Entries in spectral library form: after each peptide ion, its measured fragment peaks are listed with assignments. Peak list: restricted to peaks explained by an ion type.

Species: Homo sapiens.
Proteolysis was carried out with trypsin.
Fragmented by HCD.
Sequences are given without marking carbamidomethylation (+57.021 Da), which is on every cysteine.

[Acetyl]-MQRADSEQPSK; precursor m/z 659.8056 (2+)
101.071(15.5) Q immonium
102.055(11.2) E immonium
129.102(48.2) y1-H2O
130.086(13.5) y1-NH3
147.113(26.6) y1
159.076(13.4) AD-CO internal
185.091(8.7) PS internal
187.071(10.4) AD internal
234.145(19.1) y2
313.187(13.4) y3-H2O
331.196(73.4) y3
441.248(8.5) y4-H2O
644.278(28.4) b5
650.804(9.3) parent-H2O++
651.293(12.0) parent-NH3++
860.347(34.9) b7
988.411(100.0) b8
P(correct): 0.99

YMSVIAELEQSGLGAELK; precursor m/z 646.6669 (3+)
101.071(22.8) Q immonium
102.055(58.9) E immonium
129.066(21.3) GA internal
129.102(23.0) y1-H2O
130.086(16.5) y1-NH3
136.076(100.0) Y immonium
147.113(34.2) y1
173.092(15.9) AE-CO internal
185.128(11.1) IA internal
187.107(12.5) SV internal
201.086(34.6) AE internal
215.139(14.6) EL-CO internal
240.097(13.1) EQ-H2O internal
243.133(26.4) EL internal
258.108(21.1) EQ internal
260.196(24.0) y2
267.115(60.4) a2
295.110(28.2) b2
300.191(12.2) SVI internal
314.170(21.0) IAE internal
364.131(20.1) b3-H2O
371.231(11.2) y3-H2O
382.143(12.6) b3
389.239(11.1) y3
442.745(15.6) y9-H2O++
460.277(11.7) y4
463.201(16.8) b4-H2O
517.297(68.9) y5
594.297(16.0) b5
630.385(16.3) y6
687.402(59.3) y7
774.434(72.1) y8
885.464(33.7) y9-NH3
902.494(30.2) y9
1031.536(21.7) y10
P(correct): 0.99